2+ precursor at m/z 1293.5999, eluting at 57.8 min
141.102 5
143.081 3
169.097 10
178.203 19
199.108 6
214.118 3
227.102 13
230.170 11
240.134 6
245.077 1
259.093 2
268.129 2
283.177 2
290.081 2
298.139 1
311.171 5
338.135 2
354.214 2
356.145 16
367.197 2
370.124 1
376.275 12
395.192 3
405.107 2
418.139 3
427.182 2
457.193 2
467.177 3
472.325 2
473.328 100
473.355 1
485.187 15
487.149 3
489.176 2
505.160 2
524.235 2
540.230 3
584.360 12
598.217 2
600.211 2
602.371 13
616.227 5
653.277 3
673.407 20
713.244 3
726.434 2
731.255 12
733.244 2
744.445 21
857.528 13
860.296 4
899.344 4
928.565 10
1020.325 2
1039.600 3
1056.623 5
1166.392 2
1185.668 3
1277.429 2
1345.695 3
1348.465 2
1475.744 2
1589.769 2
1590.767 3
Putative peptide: AAAPAPEEEMDEC[+57.0215]EQALAAEPK[+229.1629] 99%
Mods: carbamidomethylation on C13 and a TMT 6/10/11-plex tag on K22
Formula: C105[13C]4H173N26[15N]O41S2
Calculated mass: 2585.1828 Da
Intensity explained: 84%
Backbone bonds with an ion: 14 of 21
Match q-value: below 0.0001
Neutral mass: 2585.185 Da
Order not fixed by the main ion series: A5-M10, D11-E12
Interpreted peaks: [(473.328, "y2+"), (744.445, "y5+"), (673.407, "y4+"), (356.145, "internal PEE"), (485.187, "internal PEEE"), (227.102, "internal PE"), (602.371, "y3+"), (857.528, "y6+"), (376.275, "y1+"), (731.255, "internal PEEEMD"), (584.360, "y3-H2O+"), (230.170, "cleaved tag"), (928.565, "y7+"), (169.097, "internal AP"), (199.108, "internal PE-CO"), (240.134, "internal AAP"), (141.102, "internal AP-CO"), (311.171, "b4+"), (616.227, "internal PEEEM"), (1056.623, "y8+"), (395.192, "internal PAPE"), (653.277, "internal PAPEEE"), (1345.695, "y10+"), (143.081, "b2+"), (1590.767, "y12+ isotope"), (1185.668, "y9+"), (214.118, "b3+"), (418.139, "internal C[+57.0215]EQ"), (1039.600, "y8-NH3+"), (259.093, "internal EE"), (524.235, "internal PAPEE"), (338.135, "internal PEE-H2O"), (1589.769, "y12+"), (283.177, "a4+"), (489.176, "internal C[+57.0215]EQA"), (405.107, "internal DEC[+57.0215]"), (427.182, "internal APEE"), (505.160, "internal EEMD"), (290.081, "internal EC[+57.0215]"), (726.434, "y5-H2O+"), (298.139, "internal APE"), (245.077, "internal DE")]

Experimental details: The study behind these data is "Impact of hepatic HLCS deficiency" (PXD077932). The sample derives from Mus musculus. Proteins were digested with trypsin. Tandem mass spectra were obtained on Orbitrap Fusion Lumos by means of HCD fragmentation.